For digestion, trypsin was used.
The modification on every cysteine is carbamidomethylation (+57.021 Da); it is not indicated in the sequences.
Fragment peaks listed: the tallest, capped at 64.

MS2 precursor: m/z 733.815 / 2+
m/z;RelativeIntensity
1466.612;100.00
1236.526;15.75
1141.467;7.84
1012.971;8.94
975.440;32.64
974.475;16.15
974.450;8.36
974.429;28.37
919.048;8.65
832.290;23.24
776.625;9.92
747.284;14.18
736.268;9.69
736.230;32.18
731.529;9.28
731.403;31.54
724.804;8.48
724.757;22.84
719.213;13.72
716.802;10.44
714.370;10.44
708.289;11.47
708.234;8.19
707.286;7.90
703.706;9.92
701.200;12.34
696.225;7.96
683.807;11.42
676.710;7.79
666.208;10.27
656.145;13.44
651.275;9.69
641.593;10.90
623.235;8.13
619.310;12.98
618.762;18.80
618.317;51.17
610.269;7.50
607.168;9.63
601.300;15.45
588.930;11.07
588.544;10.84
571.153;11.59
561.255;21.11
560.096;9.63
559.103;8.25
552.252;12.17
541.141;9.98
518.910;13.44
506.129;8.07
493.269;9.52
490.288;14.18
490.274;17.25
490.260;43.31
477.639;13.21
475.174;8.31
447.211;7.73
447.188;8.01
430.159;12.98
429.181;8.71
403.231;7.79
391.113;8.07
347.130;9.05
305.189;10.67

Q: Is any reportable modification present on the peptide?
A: Reportable modification: yes; phosphorylation on Y5.

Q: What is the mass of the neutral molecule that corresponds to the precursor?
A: The expression (m/z − 1.00728) × 2 evaluates to 1465.615 Da.

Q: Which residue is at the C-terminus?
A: Arginine (R)

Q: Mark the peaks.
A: y3 +VER = 403.23, y4 +S = 490.26, y5 +Q = 618.32, y6 +L = 731.40, y7 +Y[Phospho] = 974.43, y8 2+ +F = 561.26, y9 +D = 1236.53, y9 2+ = 618.76, b5 = 736.23, y5-NH3 = 601.30, y6-NH3 = 714.37, y8-H2O 2+ = 552.25, b4-H2O = 475.17, prec-H2O 2+ = 724.80, prec = 1466.61, internal-DFY[Phospho] = 506.13, y7 13C = 975.44

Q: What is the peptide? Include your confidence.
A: ETDFY[Phospho]LQSVER
Assignment confidence: confident, 99%

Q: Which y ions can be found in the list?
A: y3, y4, y5, y6, y7, y8 and y9.

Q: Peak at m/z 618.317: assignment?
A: m/z 618.317 = y5; the last 5 residues (QSVER), charge 1+.